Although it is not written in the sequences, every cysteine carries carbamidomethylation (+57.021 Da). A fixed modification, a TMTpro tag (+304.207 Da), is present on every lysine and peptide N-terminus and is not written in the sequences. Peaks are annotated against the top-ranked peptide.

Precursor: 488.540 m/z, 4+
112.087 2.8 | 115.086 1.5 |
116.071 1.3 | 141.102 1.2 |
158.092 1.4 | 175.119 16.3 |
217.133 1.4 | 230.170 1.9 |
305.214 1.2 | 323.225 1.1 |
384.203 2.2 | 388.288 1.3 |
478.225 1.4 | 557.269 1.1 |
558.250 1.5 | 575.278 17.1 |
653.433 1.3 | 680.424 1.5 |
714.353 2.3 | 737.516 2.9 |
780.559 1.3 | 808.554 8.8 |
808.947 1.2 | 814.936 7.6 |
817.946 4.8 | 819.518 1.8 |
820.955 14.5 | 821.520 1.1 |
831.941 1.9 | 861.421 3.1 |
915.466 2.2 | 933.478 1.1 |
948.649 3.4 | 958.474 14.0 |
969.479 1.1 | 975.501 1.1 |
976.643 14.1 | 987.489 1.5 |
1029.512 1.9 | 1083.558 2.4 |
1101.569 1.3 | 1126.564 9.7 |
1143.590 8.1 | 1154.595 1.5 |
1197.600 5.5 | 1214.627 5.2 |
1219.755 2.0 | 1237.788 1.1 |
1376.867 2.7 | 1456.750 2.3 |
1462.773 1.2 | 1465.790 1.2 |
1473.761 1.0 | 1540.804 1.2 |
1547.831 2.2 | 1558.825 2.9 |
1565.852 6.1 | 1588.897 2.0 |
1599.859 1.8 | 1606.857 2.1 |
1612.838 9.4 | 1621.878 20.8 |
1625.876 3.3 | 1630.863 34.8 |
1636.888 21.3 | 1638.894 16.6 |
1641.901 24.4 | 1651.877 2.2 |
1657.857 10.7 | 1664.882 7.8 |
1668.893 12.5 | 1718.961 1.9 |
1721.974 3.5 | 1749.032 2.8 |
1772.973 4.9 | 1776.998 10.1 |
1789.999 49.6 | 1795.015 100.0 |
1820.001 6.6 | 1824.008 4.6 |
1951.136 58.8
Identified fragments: 175.119: y1, 478.225: y4, 575.278: y5, 975.501: y8, 1143.590: y10, 1214.627: y11, 737.516: b1, 808.554: b2, 976.643: b4, 1376.867: b7, 158.092: y1-17, 557.269: y5-18, 558.250: y5-17, 714.353: y6-17, 861.421: y7-17, 958.474: y8-17, 1029.512: y9-17, 1126.564: y10-17, 1197.600: y11-17, 680.424: b7-17^2, 780.559: a2, 948.649: a4, 1951.136: precursor, 112.087: imm R-17, 305.214: intact tag
Best match: KAPAPFRPSSER (secure, 99%)
Modified residues: only the fixed ones | Backbone bonds with an ion: 6 of 11 | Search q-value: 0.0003 | Taxon: Rattus norvegicus | Measured neutral mass: 1950.131 Da | Order not fixed by the main ion series: P3-A4, P5-R7, S9-E11

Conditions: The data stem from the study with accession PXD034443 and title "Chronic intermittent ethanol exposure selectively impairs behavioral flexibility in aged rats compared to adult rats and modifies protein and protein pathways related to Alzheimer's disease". Organism(s): Rattus norvegicus. Sample details: material: hippocampus; time: young adult (8 weeks old at start); tmt mix: ethanol gavage and water gavage rats; fraction: 15. Cleaved with trypsin. The mass spectrometer was Q Exactive HF.